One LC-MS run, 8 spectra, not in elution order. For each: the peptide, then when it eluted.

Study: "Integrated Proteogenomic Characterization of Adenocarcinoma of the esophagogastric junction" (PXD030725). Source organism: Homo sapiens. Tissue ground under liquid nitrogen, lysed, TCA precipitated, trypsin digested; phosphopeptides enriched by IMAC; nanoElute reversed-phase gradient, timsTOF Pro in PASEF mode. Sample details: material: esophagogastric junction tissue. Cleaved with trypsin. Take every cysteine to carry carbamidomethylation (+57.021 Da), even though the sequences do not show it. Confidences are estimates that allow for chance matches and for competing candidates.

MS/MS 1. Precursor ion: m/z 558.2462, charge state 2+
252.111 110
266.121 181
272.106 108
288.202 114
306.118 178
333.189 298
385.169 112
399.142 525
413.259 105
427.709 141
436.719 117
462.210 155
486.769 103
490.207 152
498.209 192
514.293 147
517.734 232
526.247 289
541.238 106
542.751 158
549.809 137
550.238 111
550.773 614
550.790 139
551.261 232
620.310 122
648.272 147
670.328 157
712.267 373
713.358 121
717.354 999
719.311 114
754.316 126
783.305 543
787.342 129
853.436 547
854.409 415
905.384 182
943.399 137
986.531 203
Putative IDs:
  M[Oxidation]NHPTDAWK 99%
Annotation:
y6+	717.354
b7+	783.305
b3+	399.142
y7+	854.409
b6+	712.267
y2+	333.189
precursor-CH4SO++	526.247
b8-CH4SO+	905.384
b6-CH4SO+	648.272
y7++	427.709
b7-CH4SO+	719.311
int PTDA	385.169
RT (min): 9.5

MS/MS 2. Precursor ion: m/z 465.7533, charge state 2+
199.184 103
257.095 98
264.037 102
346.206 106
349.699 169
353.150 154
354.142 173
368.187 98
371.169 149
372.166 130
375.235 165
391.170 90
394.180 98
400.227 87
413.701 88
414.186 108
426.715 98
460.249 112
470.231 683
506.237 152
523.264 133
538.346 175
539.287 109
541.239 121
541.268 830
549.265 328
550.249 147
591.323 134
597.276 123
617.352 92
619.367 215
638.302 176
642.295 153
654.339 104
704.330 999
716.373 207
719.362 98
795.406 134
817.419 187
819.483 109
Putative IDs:
  LLYAVNTH 99%
Annotation:
y6+	704.330
y5+	541.268
y4+	470.231
y7+	817.419
y3-NH3+	354.142
y3-H2O+	353.150
y3+	371.169
y5-H2O+	523.264
RT (min): 30.5

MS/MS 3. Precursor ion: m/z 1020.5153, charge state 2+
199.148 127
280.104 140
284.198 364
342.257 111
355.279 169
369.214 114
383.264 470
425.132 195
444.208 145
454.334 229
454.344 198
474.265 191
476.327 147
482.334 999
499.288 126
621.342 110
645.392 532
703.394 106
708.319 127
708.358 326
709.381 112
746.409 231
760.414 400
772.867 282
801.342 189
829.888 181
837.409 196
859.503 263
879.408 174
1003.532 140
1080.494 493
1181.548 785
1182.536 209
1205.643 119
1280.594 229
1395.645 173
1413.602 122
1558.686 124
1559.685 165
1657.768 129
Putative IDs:
  GIIVVYDVTDQESFNNVK 99%
Annotation:
b5+	482.334
y10+	1181.548
b6+	645.392
y9+	1080.494
b4+	383.264
b7+	760.414
b3+	284.198
y6+	708.358
b8+	859.503
y11+	1280.594
y7+	837.409
y4+	474.265
y12+	1395.645
y13+ 13C	1559.685
int VTDQ	444.208
y14+	1657.768
y13+	1558.686
y5+	621.342
RT (min): 64.3

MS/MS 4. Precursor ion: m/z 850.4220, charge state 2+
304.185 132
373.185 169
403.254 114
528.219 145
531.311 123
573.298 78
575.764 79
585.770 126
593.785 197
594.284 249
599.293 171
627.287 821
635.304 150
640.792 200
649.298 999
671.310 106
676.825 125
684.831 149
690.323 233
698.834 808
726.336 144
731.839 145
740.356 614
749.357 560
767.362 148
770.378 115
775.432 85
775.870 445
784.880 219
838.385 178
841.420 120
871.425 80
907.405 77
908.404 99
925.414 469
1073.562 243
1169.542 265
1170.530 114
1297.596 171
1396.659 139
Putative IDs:
  FGGEHVPNSPFQVTAL 99%
Annotation:
b12++	649.298
b6+	627.287
b13++	698.834
b14-H2O++	740.356
b14++	749.357
b9+	925.414
b15-H2O++	775.870
b11+	1169.542
y10+	1073.562
b13-NH3++	690.323
b15++	784.880
b12-NH3++	640.792
b8+	838.385
b12+	1297.596
a6+	599.293
int PFQ	373.185
b5+	528.219
b13+	1396.659
y3+	304.185
y5+	531.311
precursor-H2O++	841.420
y4+	403.254
int PNSPFQ	671.310
y7+	775.432
int PFQVT	573.298
b9-H2O+	907.405
RT (min): 66.6

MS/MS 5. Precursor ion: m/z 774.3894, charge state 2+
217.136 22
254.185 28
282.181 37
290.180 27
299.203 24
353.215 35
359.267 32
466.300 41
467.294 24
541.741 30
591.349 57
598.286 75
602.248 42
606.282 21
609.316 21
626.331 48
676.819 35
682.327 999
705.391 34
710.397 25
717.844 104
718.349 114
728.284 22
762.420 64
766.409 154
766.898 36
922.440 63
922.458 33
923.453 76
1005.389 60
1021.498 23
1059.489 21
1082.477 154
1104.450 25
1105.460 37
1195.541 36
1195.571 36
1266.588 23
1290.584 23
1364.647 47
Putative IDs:
  LAPALCCGNTMVLK 99%
Annotation:
y12++	682.327
y9+	1082.477
y13++ 13C	718.349
y13++	717.844
y10++	598.286
y7+	762.420
y8+	922.440
y5+	591.349
b6+	626.331
b5+	466.300
b3+	282.181
y10+	1195.571
b4+	353.215
y6+	705.391
y3+	359.267
y9++	541.741
a3+	254.185
y11+	1266.588
RT (min): 48.3

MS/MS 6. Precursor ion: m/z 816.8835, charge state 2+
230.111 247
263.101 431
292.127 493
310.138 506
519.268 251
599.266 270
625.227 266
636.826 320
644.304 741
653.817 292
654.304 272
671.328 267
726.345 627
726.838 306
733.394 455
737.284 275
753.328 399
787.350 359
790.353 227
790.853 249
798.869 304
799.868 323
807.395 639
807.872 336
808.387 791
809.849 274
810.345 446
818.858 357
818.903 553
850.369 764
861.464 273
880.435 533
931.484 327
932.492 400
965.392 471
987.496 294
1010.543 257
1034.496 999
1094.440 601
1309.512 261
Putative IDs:
  FDTTCKPLASTTQY 99%
Annotation:
b9+	1034.496
b7+	850.369
b13++	726.345
y8+	880.435
y2+	310.138
y2-H2O+	292.127
b2+	263.101
b6+	753.328
precursor-H2O++	807.872
y5+	599.266
b5+	625.227
RT (min): 35.1

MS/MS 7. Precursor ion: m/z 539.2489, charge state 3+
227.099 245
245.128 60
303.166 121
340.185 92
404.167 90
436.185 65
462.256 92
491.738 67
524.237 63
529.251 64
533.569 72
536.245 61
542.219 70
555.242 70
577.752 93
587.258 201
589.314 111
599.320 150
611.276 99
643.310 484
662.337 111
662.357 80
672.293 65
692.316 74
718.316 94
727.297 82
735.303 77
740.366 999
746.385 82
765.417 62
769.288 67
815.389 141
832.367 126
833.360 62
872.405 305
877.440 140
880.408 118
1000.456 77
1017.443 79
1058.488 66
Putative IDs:
  WGSLDGQGSEHTVDK 99%
Annotation:
y12++	643.310
y8+	872.405
y5+	599.320
y7+	815.389
b11++	577.752
y4+	462.256
b7-NH3+	727.297
b10+	1017.443
y9+	1000.456
precursor-NH3+++	533.569
y9-H2O++	491.738
y10++	529.251
RT (min): 18.9

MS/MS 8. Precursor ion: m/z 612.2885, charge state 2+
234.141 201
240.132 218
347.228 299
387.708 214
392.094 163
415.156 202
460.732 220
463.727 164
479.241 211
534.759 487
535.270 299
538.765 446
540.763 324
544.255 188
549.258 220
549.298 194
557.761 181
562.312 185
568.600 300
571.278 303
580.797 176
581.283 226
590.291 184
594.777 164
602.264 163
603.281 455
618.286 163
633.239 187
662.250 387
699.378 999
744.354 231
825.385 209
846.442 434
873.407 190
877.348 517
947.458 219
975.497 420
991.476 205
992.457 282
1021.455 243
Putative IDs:
  M[Oxidation]TEFHSQISK 99%
Annotation:
y6+	699.378
b7+	877.348
precursor-H2O++	603.281
y9++	538.765
y7+	846.442
y8+	975.497
b5+	662.250
y3+	347.228
y8-H2O++	479.241
y2+	234.141
y5+	562.312
RT (min): 10.4